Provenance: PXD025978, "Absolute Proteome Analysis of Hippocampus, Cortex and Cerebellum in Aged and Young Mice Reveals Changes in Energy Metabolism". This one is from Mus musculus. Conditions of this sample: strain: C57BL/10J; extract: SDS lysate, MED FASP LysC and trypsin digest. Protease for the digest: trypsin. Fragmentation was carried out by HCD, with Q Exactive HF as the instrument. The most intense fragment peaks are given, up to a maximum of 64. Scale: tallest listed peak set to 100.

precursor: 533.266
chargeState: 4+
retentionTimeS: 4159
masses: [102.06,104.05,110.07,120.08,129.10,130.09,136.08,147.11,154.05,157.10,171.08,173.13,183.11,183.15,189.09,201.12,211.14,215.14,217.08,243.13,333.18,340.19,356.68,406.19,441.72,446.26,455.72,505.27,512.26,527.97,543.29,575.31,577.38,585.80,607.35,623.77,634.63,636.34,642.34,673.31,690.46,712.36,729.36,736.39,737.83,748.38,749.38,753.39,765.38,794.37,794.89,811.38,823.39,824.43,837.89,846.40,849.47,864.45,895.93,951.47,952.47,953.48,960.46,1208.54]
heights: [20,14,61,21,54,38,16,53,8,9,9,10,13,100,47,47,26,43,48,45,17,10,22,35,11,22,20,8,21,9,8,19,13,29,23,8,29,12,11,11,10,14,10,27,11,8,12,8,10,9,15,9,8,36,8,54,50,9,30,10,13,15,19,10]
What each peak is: 183.15 -> a2, 110.07 -> imm H, 846.40 -> y14²⁺, 129.10 -> y1-H2O, 147.11 -> y1, 130.09 -> y1-NH3, 895.93 -> y15²⁺, 211.14 -> b2, 356.68 -> y6²⁺, 446.26 -> y4, 102.06 -> imm E, 575.31 -> y5, 960.46 -> y16²⁺, 333.18 -> y3, 136.08 -> imm Y, 794.89 -> y13²⁺, 104.05 -> imm M, 712.36 -> y6, 673.31 -> b6, 340.19 -> b3, 505.27 -> y9²⁺
Peptide: PIEVCMYREPSLHEIGEK
P(correct): 0.99
Intensity explained: 44%
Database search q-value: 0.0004
Protein match: Fibroblast growth factor 12 (Fgf12, P61329)
Location: 202-219
Species: Mus musculus
Residues whose order the peaks leave open: P1-I2, Y7-E9, P10-L12, G16-E17